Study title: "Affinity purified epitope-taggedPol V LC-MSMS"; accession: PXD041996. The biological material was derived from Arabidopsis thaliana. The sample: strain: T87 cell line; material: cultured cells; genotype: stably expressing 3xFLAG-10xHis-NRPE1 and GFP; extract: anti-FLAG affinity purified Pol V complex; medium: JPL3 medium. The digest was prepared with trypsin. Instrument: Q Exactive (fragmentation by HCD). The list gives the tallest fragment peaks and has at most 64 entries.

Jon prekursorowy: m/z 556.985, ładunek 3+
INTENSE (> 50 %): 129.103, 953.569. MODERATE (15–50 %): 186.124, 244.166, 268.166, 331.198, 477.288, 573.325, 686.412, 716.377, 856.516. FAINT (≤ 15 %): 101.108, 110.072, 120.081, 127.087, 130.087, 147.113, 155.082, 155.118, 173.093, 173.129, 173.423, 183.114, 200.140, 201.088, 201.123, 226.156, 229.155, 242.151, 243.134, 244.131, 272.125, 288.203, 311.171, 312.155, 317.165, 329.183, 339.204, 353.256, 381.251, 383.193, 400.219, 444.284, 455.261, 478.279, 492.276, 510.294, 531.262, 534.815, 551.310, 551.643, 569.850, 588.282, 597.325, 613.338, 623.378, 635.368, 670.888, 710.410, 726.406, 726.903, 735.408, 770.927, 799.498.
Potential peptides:
  KAEAMGKPGLIEISPK (confidence 99%)
Modifications: none
Matched intensity: 88%
Observed mass: 1667.933 Da
Fragment matches: 129.103 -> y1-H2O; 953.569 -> y9; 244.166 -> y2; 186.124 -> GK internal; 477.288 -> y9++; 856.516 -> y8; 331.198 -> y3; 268.166 -> PGL internal; 686.412 -> y6; 573.325 -> y5; 716.377 -> b7; 272.125 -> AEA internal; 155.082 -> PG internal; 770.927 -> y15++; 201.088 -> AE internal; 226.156 -> y2-H2O; 510.294 -> PGLIE internal; 444.284 -> y4; 531.262 -> b5; 147.113 -> y1; 588.282 -> b6; 329.183 -> b3; 670.888 -> y13++; 735.408 -> y14++; 551.643 -> precursor-NH3+++ 13C; 200.140 -> b2; 613.338 -> b12++; 317.165 -> MGK internal; 551.310 -> precursor-NH3+++; 799.498 -> y7; 183.114 -> b2-NH3; 381.251 -> PGLI internal; 492.276 -> b10++; 101.108 -> a1; 383.193 -> b4-NH3; 400.219 -> b4; 623.378 -> PGLIEI internal; 173.129 -> IS-CO internal; 311.171 -> b3-H2O; 173.093 -> AE-CO internal; 201.123 -> IS internal; 635.368 -> y12++; 127.087 -> PG-CO internal; 130.087 -> y1-NH3; 726.903 -> y14-H2O++ 13C; 243.134 -> IE internal; 569.850 -> y11++; 312.155 -> b3-NH3; 726.406 -> y14-H2O++